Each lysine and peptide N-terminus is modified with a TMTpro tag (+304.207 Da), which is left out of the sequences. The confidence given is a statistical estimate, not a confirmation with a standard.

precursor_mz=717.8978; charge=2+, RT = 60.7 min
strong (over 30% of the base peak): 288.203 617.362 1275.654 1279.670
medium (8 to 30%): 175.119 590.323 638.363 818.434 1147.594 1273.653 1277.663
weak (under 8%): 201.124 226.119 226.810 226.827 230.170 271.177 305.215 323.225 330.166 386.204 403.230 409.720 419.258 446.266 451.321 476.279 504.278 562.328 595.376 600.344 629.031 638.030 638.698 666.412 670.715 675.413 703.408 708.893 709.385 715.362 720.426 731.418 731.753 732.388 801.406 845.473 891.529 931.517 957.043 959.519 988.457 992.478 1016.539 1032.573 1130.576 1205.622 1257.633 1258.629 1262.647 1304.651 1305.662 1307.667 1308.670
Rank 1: NGNIDLTDLR - confident, 99%
Modifications: only the fixed ones
Monoisotopic mass: 1433.7799 Da
Mass error: +0.8 ppm
Explained intensity: 55%
Fragment assignments:
mz,ion
175.119,y1
288.203,y2
403.230,y3
504.278,y4
617.362,y5
732.388,y6
845.473,y7
959.519,y8
1016.539,y9
419.258,b1
476.279,b2
590.323,b3
703.408,b4
818.434,b5
931.517,b6
1032.573,b7
1147.594,b8
271.177,y2-17
386.204,y3-17
715.362,y6-17
801.406,b5-17
1130.576,b8-17
562.328,a3
675.413,a4
708.893,prec-18^2
709.385,prec-17^2
330.166,internal DLT
305.215,whole tag

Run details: The enzyme used for digestion was trypsin. The data come from Orbitrap Fusion Lumos.